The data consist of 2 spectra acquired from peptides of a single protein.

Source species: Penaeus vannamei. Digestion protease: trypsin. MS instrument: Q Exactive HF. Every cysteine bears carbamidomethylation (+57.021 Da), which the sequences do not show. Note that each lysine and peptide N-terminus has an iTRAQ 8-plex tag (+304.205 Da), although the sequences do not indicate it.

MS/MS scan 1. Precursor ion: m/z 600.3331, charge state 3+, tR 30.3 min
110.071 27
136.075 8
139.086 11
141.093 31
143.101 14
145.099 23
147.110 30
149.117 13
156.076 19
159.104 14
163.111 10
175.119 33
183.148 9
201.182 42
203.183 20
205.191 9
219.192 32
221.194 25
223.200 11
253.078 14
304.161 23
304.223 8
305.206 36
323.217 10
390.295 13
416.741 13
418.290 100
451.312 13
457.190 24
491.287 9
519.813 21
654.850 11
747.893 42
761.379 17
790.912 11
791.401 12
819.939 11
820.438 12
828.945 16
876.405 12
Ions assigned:
mz,ion
175.12,y1
304.16,y2
761.38,y6
876.41,y7
654.85,y8++
491.29,b1
519.81,b3++
Suggested sequence: WKDVTQEER
Match confidence: 99%

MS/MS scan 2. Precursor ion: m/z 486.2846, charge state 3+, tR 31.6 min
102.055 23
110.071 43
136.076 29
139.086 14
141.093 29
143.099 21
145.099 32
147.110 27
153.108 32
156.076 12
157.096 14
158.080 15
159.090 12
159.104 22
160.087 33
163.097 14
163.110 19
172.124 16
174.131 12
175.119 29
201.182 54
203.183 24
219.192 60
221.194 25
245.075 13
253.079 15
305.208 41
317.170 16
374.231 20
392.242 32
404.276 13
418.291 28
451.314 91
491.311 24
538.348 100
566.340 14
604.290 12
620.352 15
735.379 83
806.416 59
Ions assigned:
mz,ion
451.31,y1
538.35,y2
392.24,b1
491.31,b2
620.35,b3
735.38,b4
806.42,b5
102.06,imm. E
Suggested sequence: SVEDALSK
Match confidence: 99%

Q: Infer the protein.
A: Putative transducin beta-like protein 3 (C7M84_020472, A0A3R7PCV6).

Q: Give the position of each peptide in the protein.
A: SVEDALSK (350-357), WKDVTQEER (538-546).

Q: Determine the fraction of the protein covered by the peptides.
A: The covered part amounts to 17 of 700 residues (2%).